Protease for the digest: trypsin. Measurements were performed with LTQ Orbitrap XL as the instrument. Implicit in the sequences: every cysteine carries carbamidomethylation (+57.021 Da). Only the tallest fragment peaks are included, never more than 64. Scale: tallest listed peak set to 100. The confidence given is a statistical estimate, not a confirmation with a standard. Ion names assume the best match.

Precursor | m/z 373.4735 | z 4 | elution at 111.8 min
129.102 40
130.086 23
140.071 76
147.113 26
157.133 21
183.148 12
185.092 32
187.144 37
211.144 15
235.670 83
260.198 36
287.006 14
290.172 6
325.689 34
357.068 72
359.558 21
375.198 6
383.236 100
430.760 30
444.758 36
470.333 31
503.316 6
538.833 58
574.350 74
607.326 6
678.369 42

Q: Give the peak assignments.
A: 147.11 y(1), 260.20 y(2), 187.14 y(3)^2, 470.33 y(4), 235.67 y(4)^2, 503.32 y(8)^2, 538.83 y(9)^2, 359.56 y(9)^3, 574.35 y(10)^2, 383.24 y(10)^3, 129.10 y(1)-18, 130.09 y(1)-17, 183.15 internal-PL-28, 211.14 internal-PL

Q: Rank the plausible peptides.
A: ETLAALREHPLLK
Conf.: 0.99

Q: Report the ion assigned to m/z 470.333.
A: m/z 470.333 represents y(4), namely the last 4 residues (PLLK), charge 1+.

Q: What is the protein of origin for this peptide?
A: Thiamine triphosphatase (ygiF, Q88CJ4), residues 14 to 26.